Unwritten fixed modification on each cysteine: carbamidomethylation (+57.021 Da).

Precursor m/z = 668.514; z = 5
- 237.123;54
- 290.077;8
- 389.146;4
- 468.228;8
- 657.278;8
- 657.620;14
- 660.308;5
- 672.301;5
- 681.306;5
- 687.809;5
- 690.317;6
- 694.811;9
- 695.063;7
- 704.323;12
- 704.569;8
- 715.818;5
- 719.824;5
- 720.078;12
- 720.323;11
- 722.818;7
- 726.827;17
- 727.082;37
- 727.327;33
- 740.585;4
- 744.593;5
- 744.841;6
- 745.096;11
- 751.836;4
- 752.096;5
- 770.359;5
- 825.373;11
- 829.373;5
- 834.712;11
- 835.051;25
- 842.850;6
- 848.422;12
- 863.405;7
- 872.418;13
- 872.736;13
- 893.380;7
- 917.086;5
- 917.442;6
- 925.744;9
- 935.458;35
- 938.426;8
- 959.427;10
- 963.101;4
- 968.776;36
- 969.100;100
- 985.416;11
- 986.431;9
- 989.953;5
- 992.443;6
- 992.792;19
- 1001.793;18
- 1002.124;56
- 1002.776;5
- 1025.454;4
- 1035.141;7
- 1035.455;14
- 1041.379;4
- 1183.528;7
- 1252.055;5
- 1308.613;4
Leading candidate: YAGREISASPSTGYKSAHDAEEGHICEVVFA
P(correct): 90%
Close rivals: n/a
Mods: only the fixed ones
Precursor neutral mass: 3337.534 Da
Order not shown by the fragments: Y1-A8, P10-D19, A20-H24, F30-A31
Peak annotations: y2 at 237.123 | b8 at 848.422 | b9 at 935.458 | b9++ at 468.228 | b19++ at 989.953 | b19+++ at 660.308 | b24+++ at 834.712 | b25+++ at 872.418 | b26+++ at 925.744 | b27+++ at 968.776 | b28+++ at 1001.793 | b9-H2O at 917.442 | int(CEV) at 389.146 | b24+++ isotope at 835.051 | b28+++ isotope at 1002.124

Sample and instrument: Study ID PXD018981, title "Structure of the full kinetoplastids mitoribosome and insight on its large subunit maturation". Species in the dataset: Leishmania tarentolae and Trypanosoma cruzi cruzi. Proteins were proteolysed with trypsin. The experiment used Q Exactive as its mass spectrometer.